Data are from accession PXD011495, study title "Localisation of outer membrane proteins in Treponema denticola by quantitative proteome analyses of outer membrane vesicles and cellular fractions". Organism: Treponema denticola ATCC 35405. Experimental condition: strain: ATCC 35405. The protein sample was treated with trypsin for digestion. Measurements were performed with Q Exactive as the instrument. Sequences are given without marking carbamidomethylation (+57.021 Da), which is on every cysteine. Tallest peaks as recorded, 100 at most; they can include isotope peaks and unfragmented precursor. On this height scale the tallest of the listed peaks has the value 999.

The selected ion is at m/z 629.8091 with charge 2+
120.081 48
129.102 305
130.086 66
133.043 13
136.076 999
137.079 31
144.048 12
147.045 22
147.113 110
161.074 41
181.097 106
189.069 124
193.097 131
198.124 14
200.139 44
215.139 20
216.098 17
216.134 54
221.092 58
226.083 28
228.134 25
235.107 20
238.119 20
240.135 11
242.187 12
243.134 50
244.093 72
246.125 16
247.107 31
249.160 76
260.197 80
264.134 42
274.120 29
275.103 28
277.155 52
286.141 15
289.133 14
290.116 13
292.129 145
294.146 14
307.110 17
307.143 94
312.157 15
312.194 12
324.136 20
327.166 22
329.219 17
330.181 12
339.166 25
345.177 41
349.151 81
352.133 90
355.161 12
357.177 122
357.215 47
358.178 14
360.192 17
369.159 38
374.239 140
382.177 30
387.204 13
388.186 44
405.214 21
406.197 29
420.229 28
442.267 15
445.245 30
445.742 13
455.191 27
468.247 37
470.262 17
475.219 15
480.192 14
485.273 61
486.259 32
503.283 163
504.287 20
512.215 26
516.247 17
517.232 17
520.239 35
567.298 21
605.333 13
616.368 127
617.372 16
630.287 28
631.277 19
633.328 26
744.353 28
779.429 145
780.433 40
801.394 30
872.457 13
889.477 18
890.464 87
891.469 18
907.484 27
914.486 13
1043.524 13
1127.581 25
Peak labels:
Y immonium: 136.076
y(1)-18: 129.102
y(4): 503.283
y(6): 779.429
YQ internal: 292.129
y(3): 374.239
GY-28 internal: 193.097
y(5): 616.368
b(2): 189.069
IEN internal: 357.177
y(1): 147.113
b(3): 352.133
y(7)-17: 890.464
GYQ internal: 349.151
y(2): 260.197
YI-28 internal: 249.160
EN internal: 244.093
y(1)-17: 130.086
y(4)-18: 485.273
GY internal: 221.092
YI internal: 277.155
IE internal: 243.134
y(3)-17: 357.215
NL-28 internal: 200.139
YIE-18 internal: 388.186
YQ-28 internal: 264.134
a(2): 161.074
y(6) 13C: 780.433
YIEN internal: 520.239
y(4)-17: 486.259
Y immonium 13C: 137.079
y(7)-18^2+: 445.245
YIE internal: 406.197
EN-18 internal: 226.083
y(7): 907.484
YQY internal: 455.191
GYQY internal: 512.215
y(9): 1127.581
NL internal: 228.134
IEN-18 internal: 339.166
QYI internal: 405.214
IE-28 internal: 215.139
a(3): 324.136
y(4) 13C: 504.287
y(7)-18: 889.477
y(7)-17 13C: 891.469
EN-28 internal: 216.098
IENL internal: 470.262
y(5) 13C: 617.372
IEN internal 13C: 358.178
b(4): 480.192
y(7)-18^2+ 13C: 445.742
y(2)-18: 242.187
Plausible peptides:
1) MGYQYIENLK (99%)
Modifications: none
Calculated mass: 1257.6064 Da
Explained intensity: 78%
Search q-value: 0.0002
Precursor neutral mass: 1257.604 Da
Looks chimeric with: SKEISFFLCK (2+), giving b(2) 216.134, y(2) 307.143, b(3) 345.177, y(3) 420.229, y(4) 567.298, y(6) 801.394, y(7) 914.486, y(8) 1043.524